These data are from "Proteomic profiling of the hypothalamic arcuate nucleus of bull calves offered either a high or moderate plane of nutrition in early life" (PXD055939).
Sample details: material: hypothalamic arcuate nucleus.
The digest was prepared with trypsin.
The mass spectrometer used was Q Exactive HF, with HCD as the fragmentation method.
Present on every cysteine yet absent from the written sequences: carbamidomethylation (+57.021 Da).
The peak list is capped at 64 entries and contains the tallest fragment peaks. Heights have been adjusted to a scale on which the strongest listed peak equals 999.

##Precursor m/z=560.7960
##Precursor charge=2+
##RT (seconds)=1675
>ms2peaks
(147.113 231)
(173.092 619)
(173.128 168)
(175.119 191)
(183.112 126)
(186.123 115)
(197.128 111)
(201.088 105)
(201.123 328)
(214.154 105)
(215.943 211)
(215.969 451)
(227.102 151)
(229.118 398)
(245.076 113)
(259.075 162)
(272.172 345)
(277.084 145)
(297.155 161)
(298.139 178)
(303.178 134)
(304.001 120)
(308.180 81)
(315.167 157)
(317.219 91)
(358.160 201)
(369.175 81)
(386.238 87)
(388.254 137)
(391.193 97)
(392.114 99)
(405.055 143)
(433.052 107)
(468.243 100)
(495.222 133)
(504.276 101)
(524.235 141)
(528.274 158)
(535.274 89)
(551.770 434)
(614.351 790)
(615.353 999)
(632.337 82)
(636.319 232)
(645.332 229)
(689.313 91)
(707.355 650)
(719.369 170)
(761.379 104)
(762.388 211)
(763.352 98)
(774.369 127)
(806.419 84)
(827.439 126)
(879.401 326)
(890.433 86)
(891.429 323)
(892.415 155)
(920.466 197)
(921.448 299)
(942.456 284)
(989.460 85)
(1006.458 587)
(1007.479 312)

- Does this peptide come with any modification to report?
  Yes, the following: deamidation on N10.

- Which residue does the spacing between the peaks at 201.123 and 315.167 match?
  Subtraction gives 114.044, which matches the residue mass of asparagine (N) (114.043).

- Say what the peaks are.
  147.113: y1, 173.128: a2, 183.112: b2-H2O, 201.123: b2, 297.155: b3-H2O, 298.139: b3-NH3, 315.167: b3, 468.243: b5-NH3, 535.274: y5, 636.319: y6, 707.355: y7, 806.419: y8, 920.466: y9

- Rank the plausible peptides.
  #1 LSNVATSVSN(+0.98)K, 0.95

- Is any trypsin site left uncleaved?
  Zero.

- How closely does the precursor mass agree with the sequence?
  Using the theoretical m/z of 560.7959, one obtains an error of +0.2 ppm.

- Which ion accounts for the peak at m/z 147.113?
  m/z 147.113 is y1: the last residue (K), charge 1+.

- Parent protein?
  Vesicular inhibitory amino acid transporter (SLC32A1, G3N354), residues 9 to 19.